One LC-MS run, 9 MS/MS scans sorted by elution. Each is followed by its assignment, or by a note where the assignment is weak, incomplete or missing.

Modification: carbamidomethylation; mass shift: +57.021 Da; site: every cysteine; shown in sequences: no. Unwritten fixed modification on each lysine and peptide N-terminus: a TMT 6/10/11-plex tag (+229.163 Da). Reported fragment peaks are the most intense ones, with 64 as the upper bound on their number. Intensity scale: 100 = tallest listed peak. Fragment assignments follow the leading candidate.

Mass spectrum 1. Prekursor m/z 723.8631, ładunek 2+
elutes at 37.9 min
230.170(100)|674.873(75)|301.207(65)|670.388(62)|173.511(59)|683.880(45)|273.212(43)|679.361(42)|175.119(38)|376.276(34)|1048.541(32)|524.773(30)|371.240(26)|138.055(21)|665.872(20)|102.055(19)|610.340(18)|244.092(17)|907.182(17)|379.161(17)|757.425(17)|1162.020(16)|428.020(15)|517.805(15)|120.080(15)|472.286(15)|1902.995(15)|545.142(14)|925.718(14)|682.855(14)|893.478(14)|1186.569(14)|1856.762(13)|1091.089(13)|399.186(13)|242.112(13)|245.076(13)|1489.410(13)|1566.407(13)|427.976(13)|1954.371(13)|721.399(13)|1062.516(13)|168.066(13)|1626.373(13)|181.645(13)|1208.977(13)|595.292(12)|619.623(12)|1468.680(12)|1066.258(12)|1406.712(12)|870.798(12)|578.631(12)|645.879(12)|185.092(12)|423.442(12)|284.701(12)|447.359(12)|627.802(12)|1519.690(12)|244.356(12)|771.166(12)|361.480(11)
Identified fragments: y1+ +R 175.119 | y3+ +PV 371.240 | y4+ +T 472.286 | y6+ +PT 670.388 | b1+ +A 301.207 | b4+ +PPD 610.340 | y10-H3PO4+ 1048.541 | y10-H3PO4++ 524.773 | b5-H3PO4+ 679.361 | a1+ 273.212 | prec-H3PO4++ 674.873 | whole tag 230.170
Peptide call: APPDS(ph)PTTPVR
Conf.: 99%

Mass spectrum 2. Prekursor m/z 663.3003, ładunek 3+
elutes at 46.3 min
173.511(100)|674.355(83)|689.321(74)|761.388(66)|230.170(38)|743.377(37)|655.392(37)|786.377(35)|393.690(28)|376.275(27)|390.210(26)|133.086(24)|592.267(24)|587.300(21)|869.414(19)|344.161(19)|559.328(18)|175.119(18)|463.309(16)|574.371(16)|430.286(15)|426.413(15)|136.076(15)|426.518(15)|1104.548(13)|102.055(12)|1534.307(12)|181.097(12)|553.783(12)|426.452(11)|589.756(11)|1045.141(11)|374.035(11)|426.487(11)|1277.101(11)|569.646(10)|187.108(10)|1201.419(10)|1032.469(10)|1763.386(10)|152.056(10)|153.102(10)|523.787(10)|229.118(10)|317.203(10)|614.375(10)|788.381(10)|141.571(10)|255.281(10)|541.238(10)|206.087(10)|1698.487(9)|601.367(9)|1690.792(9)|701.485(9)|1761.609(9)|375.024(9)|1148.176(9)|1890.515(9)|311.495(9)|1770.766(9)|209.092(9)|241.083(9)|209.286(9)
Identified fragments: y1+ +R 175.119 | y3+ +SQ 390.210 | y5+ +SD 592.267 | y6+ +P 689.321 | y7+ +P 786.377 | y7++ 393.690 | b1+ +S 317.203 | b2+ +L 430.286 | b3+ +E 559.328 | b4+ +D 674.355 | b5+ +S 761.388 | y8-H3PO4+ 869.414 | y9-H3PO4+ 1032.469 | b5-H2O+ 743.377 | b8-H3PO4+ 1104.548 | imm E 102.055 | imm Y 136.076 | whole tag 230.170
Peptide call: SLEDSPYT(ph)PPSDSQR
Conf.: 99%

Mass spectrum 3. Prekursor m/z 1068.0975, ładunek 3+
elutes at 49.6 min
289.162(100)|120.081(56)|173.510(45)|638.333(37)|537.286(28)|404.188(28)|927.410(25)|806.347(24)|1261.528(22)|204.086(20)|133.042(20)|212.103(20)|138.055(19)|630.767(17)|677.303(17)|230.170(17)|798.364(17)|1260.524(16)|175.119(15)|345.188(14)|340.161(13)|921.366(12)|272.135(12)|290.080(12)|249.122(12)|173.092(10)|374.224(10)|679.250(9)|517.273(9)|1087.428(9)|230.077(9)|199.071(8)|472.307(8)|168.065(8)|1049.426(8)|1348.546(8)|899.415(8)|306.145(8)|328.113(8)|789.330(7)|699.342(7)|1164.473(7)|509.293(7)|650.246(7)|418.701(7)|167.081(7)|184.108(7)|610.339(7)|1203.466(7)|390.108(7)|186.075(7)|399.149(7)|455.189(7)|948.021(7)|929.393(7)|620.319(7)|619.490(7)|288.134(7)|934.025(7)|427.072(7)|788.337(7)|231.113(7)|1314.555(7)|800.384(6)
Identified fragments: y1+ +R 175.119 | y2+ +N 289.162 | b8+ 1260.524 | y2-NH3+ 272.135 | imm F 120.081 | imm C(cam) 133.042 | whole tag 230.170 | b8+ iso1 1261.528
Peptide call: AWAMY(ph)VDNNRSWFM(ox)HCNS(ph)HTNR
Conf.: 20%
Other contenders: AWAMY(ph)VDNNRSWFM(ox)HCNSHT(ph)NR - 10%; AWAMY(ph)VDNNRS(ph)WFM(ox)HCNSHTNR - 5%; something else - 65%

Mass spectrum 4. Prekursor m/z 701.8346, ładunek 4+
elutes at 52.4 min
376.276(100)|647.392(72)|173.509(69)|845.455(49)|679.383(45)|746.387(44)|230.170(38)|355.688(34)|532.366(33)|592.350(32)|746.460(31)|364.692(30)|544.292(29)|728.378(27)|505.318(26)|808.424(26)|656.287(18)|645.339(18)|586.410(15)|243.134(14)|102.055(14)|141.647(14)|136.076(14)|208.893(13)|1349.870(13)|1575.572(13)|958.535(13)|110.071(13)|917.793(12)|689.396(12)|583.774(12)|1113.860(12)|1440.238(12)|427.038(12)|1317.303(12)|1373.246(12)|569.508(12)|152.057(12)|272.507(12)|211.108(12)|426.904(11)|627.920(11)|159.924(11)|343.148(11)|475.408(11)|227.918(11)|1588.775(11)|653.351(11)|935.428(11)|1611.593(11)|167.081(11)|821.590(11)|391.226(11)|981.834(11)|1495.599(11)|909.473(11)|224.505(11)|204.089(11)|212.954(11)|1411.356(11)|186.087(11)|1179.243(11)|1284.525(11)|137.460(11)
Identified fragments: y1+ +K 376.276 | y2+ +E 505.318 | y3+ +S 592.350 | y4+ +S 679.383 | y5+ +E 808.424 | y6+ +T 909.473 | b4+ 544.292 | b5+ +T 645.339 | b6+ +T 746.387 | b7+ +V 845.455 | b8+ +I 958.535 | b6-H2O+ 728.378 | imm E 102.055 | whole tag 230.170
Peptide call: AAGDTTVIENSDVS(ph)PETESSEK
Conf.: 80%
Other contenders: AAGDTTVIENS(ph)DVSPETESSEK - 20%

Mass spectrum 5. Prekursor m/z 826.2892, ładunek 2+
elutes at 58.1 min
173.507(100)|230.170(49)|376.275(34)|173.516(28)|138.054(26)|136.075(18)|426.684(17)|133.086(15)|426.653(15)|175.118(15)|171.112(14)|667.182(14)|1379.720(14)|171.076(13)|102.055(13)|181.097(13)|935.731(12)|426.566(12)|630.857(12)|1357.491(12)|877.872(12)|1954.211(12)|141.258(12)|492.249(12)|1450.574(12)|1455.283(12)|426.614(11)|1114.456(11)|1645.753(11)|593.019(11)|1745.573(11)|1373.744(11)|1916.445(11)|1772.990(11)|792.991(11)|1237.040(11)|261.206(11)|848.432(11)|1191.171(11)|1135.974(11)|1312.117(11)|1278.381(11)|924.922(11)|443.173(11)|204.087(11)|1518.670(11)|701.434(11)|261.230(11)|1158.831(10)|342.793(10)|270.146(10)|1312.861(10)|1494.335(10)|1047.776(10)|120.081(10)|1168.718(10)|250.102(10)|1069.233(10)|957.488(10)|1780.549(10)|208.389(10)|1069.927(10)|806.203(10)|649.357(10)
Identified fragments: none made
Peptide call: unknown

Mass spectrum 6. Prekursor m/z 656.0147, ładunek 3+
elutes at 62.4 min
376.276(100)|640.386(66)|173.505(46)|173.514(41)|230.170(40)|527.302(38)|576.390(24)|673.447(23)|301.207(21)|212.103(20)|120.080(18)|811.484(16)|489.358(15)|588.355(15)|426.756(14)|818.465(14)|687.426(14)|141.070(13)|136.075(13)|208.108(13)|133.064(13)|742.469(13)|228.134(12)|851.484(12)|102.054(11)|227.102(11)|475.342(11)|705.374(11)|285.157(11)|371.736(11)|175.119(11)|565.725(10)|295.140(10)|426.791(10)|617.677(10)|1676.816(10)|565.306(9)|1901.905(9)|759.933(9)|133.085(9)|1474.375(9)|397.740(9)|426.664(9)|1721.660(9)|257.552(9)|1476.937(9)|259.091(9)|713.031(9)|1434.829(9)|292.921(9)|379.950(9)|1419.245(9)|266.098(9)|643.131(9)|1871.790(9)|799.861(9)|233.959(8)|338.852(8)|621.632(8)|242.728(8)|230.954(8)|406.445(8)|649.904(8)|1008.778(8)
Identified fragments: y1+ +K 376.276 | y2+ +L 489.358 | y3+ +S 576.390 | y4+ +P 673.447 | b1+ +A 301.207 | b3+ +PE 527.302 | b4+ +L 640.386 | b6+ +PN 851.484 | y5-H3PO4+ 742.469 | y5-H3PO4++ 371.736 | imm E 102.054 | whole tag 230.170
Peptide call: APELPNTSSS(ph)PSLK
Conf.: 90%

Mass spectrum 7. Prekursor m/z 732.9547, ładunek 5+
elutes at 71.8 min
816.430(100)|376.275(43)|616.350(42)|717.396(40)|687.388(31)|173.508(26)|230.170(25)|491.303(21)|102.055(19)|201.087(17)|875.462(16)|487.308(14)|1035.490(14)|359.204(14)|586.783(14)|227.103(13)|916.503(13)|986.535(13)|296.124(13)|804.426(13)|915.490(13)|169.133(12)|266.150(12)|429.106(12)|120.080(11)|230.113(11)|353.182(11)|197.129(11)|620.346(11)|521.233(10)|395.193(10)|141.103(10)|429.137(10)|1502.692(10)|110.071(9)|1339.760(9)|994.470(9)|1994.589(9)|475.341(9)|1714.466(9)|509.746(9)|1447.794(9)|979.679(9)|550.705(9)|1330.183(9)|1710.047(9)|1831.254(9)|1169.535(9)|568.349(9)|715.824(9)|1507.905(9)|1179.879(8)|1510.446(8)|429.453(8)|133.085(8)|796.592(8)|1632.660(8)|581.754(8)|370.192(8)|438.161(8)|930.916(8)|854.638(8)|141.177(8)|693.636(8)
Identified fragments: y1+ +K 376.275 | y2+ +D 491.303 | y3+ +E 620.346 | y4+ +P 717.396 | y4++ 359.204 | y5+ +S 804.426 | y6+ +A 875.462 | y7+ +C 1035.490 | y8++ +H 586.783 | y10++ +EE 715.824 | b3+ +VSA 487.308 | b4+ +E 616.350 | b5+ +A 687.388 | b6+ +E 816.430 | b7+ +V 915.490 | b8+ +A 986.535 | int(PV-CO) 169.133 | int(PV) 197.129 | int(AE) 201.087 | int(PE) 227.103 | int(TQ) 230.113 | imm E 102.055 | imm H 110.071 | whole tag 230.170
Peptide call: VSAEAEVAPVS(ph)PEVTQEVVEEHCASPEDK
Conf.: 90%
Other contenders: VSAEAEVAPVSPEVT(ph)QEVVEEHCASPEDK - 10%

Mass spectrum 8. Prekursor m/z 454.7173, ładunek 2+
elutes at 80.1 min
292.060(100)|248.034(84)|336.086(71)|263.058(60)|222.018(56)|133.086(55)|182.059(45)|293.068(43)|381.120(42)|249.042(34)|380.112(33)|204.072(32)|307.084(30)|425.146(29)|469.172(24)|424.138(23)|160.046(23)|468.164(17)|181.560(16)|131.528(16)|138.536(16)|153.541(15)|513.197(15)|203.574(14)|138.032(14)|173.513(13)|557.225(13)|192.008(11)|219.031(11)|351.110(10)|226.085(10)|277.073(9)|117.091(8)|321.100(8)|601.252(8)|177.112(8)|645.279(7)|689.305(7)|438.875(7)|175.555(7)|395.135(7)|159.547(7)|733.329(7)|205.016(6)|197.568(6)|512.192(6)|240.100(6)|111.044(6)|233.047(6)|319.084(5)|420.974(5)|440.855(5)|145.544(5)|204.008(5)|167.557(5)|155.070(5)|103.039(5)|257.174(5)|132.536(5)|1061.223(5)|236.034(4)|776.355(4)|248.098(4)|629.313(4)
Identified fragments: none made
Peptide call: no confident match

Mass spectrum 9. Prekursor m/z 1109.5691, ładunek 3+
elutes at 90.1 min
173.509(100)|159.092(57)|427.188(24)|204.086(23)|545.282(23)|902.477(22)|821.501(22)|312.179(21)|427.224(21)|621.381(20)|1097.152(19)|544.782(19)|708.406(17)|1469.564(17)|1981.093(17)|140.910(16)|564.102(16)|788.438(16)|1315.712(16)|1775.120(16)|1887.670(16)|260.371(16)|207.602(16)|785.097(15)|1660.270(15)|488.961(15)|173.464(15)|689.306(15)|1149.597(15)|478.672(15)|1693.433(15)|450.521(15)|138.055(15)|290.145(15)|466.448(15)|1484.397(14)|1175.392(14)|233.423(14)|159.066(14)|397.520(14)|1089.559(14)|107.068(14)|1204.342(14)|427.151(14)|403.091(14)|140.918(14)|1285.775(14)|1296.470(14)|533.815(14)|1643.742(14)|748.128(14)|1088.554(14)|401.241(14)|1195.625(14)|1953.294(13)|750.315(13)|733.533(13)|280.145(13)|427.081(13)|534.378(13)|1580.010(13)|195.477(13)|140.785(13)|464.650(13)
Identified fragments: y2+ +HR 312.179 | y5+ +PVI 621.381 | y6+ +S 708.406 | y7+ +L 821.501 | b5+ 788.438 | b6+ +N 902.477 | b7+ +W 1088.554 | imm W 159.092 | b7+ iso1 1089.559
Peptide call: LQETSNWLLSQQQADGSFQDLSPVIHR
Conf.: 90%

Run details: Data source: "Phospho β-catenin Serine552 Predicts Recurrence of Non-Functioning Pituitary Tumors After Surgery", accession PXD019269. Organism(s): Homo sapiens. The sample: material: pituitary tumour tissue; clinical group: non-functioning pituitary tumour; extract: TiO2 phosphopeptide enrichment; tmt channels: non-invasive/non-recurrent (126), invasive (127, 129), recurrent (130); fraction: bRPLC fraction 3. Protease used: trypsin. Instrument: LTQ Orbitrap (fragmentation by HCD).